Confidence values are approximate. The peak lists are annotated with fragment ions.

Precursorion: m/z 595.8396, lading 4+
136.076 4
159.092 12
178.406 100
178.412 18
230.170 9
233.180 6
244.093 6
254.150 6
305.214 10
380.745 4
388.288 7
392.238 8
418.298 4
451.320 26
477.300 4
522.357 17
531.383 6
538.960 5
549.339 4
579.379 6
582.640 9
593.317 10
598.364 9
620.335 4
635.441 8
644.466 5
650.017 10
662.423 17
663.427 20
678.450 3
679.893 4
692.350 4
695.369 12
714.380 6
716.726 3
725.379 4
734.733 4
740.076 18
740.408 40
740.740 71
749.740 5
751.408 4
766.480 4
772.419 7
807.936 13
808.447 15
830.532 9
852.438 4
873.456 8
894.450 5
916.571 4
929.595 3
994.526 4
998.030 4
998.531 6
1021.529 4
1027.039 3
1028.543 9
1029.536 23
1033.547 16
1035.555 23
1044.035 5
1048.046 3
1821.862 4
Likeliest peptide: no peptide assigned
Observed mass: 2379.329 Da

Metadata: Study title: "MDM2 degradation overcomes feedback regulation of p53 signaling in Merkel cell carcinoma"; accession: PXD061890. The sample analysed here came from Homo sapiens. Proteins were cut into peptides with trypsin. Fragmentation by HCD; spectra measured on Orbitrap Fusion Lumos.